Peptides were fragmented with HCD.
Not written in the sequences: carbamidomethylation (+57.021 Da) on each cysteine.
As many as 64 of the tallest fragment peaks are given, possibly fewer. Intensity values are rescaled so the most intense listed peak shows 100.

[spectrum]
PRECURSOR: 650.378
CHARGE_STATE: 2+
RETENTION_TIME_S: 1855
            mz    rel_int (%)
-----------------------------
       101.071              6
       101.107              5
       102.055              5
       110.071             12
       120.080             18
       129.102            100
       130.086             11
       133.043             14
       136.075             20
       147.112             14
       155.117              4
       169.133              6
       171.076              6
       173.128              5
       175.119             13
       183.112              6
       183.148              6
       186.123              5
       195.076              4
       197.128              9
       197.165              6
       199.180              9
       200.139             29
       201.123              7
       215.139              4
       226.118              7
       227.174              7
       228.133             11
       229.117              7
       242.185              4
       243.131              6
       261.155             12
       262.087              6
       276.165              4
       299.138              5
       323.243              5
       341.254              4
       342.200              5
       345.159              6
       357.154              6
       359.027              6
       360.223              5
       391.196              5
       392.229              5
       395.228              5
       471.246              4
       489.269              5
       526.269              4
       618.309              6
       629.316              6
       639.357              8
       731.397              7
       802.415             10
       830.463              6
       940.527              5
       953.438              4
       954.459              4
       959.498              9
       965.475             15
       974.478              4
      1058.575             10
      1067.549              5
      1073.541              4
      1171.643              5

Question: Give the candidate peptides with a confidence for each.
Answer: KLVEVIEEVNK
Conf.: 99%
Other candidates: -

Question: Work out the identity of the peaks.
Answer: a1+ at 101.107; E immonium at 102.055; y1-H2O+ at 129.102; y1-NH3+ at 130.086; y1+ at 147.112; b2+ at 242.185; y2+ at 261.155; b3-H2O+ at 323.243; b3+ at 341.254; LVE internal at 342.200; y3+ at 360.223; y8-H2O++ at 471.246; y4+ at 489.269; y5+ at 618.309; y6+ at 731.397; y7+ at 830.463; b8+ at 940.527; y8+ at 959.498; y9+ at 1058.575; y10+ at 1171.643

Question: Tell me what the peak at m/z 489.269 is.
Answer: The identity of the m/z 489.269 peak is y4+: the last 4 residues (EVNK), charge 1+.

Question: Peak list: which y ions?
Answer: y1, y2, y3, y4, y5, y6, y7, y8, y9 and y10.